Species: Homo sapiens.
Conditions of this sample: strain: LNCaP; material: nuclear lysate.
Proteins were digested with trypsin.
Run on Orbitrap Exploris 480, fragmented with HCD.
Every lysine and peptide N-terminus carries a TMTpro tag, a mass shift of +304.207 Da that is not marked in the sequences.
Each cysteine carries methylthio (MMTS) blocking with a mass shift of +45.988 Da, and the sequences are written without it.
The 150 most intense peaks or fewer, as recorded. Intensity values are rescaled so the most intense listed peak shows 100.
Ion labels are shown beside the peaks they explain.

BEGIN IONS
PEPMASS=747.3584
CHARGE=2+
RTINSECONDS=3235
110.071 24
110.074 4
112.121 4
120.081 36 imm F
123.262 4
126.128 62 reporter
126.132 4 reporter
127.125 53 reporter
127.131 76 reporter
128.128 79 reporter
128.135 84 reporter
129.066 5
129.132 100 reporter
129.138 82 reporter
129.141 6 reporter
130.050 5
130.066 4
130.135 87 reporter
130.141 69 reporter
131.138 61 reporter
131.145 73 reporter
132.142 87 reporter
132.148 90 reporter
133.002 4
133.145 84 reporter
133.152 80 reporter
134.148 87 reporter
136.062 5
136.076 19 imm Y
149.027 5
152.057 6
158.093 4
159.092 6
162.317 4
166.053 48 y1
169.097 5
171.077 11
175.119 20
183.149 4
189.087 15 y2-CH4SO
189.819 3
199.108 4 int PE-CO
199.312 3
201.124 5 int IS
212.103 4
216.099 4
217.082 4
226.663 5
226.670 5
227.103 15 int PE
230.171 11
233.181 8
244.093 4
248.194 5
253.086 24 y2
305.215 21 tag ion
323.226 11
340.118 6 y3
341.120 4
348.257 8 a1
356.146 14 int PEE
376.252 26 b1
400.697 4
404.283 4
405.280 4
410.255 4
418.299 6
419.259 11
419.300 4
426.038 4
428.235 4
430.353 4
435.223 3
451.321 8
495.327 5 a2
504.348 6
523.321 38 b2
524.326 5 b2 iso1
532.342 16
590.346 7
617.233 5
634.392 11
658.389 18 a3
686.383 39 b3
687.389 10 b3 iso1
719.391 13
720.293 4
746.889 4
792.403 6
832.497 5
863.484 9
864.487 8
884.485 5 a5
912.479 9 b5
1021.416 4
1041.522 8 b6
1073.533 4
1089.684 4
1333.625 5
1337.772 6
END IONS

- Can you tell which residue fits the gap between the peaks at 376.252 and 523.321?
  The gap equals 147.069 and corresponds to phenylalanine (F), which has a residue mass of 147.068.

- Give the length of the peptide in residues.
  10 residues.

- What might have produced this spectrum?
  AFYPEEISSM(ox) (0.99)

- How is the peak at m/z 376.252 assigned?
  Peak at m/z 376.252, assigned b1: the first residue (A), charge 1+.

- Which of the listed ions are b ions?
  b1, b2, b3, b5 and b6.

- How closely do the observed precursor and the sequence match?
  Calculation gives m/z 747.3613, hence an error of -3.9 ppm.

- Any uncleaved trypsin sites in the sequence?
  The peptide contains none.